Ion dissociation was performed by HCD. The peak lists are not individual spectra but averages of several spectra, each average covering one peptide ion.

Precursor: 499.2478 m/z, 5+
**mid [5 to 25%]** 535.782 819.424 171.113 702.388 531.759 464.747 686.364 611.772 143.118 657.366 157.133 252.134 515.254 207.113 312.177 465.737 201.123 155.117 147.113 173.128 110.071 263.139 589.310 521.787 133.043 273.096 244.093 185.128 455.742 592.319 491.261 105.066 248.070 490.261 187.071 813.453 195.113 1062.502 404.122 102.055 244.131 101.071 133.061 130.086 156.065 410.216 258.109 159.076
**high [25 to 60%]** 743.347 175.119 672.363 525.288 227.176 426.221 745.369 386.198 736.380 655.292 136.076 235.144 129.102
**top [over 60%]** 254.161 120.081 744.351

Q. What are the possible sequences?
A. RAASEAVKDAALSC[Carbamidomethyl]DQFFVNHR (0.99)

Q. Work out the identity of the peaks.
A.
imm Q 101.071
imm E 102.055
imm H 110.071
imm F 120.081
imm C(cam) 133.043
y1 175.119
internal DAA 258.109
y2 312.177
internal KDAA 386.198
internal C[Carbamidomethyl]DQ 404.122
y6++ 410.216
y3 426.221
b9-H2O++ 455.742
b9++ 464.747
y7-NH3++ 465.737
b10-H2O++ 491.261
b5 515.254
y4 525.288
y8++ 531.759
b11++ 535.782
b12++ 592.319
y9++ 611.772
y10++ 655.292
y5 672.363
b8 813.453
y6 819.424
y8 1062.502

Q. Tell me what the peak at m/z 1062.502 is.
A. The ion at m/z 1062.502 is y8, corresponding to the last 8 residues (DQFFVNHR), charge 1+.

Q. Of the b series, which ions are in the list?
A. b5, b8, b9, b11 and b12.

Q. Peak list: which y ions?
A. y1, y2, y3, y4, y5, y6, y8, y9 and y10.